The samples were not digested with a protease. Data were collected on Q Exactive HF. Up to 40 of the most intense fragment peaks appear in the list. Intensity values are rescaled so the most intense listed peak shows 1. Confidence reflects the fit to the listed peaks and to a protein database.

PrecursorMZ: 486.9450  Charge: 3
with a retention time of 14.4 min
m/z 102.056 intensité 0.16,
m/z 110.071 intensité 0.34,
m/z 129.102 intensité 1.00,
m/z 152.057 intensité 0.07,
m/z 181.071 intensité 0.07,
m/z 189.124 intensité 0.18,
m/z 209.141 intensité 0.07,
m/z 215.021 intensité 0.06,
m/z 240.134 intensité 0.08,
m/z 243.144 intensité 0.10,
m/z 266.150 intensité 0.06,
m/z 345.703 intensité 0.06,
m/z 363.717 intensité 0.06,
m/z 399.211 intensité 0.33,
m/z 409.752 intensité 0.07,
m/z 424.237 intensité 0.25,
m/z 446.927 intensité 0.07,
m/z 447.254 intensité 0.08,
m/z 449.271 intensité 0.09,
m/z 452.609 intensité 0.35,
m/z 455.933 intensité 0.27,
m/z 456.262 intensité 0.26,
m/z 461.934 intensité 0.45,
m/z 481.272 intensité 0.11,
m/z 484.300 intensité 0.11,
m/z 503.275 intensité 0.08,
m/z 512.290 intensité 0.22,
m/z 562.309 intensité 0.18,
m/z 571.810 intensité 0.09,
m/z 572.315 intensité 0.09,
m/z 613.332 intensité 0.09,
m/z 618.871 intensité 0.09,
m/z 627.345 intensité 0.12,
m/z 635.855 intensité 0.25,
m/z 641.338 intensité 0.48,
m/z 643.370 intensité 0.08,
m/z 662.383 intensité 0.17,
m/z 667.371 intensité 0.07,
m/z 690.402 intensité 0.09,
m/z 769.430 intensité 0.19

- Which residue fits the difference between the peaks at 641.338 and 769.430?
  Measured gap 128.092 versus residue mass 128.095: a match to lysine (K).

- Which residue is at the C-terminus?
  That is glycine (G).

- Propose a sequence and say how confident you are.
  RQNIEKKMNKLG
Chance of being right: 0.99

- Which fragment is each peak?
  - imm(E), 102.056
- y2, 189.124
- y6++, 345.703
- b3, 399.211
- y7++, 409.752
- b7++, 449.271
- precursor-NH3+++, 481.272
- a4, 484.300
- b4, 512.290
- y5, 562.309
- b9++, 571.810
- b9++ iso1, 572.315
- b10-NH3++, 627.345
- b10++, 635.855
- b5, 641.338
- y6, 690.402
- b6, 769.430

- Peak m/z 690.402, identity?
  m/z 690.402 = y6; the last 6 residues (KMNKLG), charge 1+.

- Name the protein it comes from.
  Caveolae-associated protein 2 (CAVIN2, O95810), residues 248 to 259.

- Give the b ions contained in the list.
  b3, b4, b5, b6, b7, b9 and b10.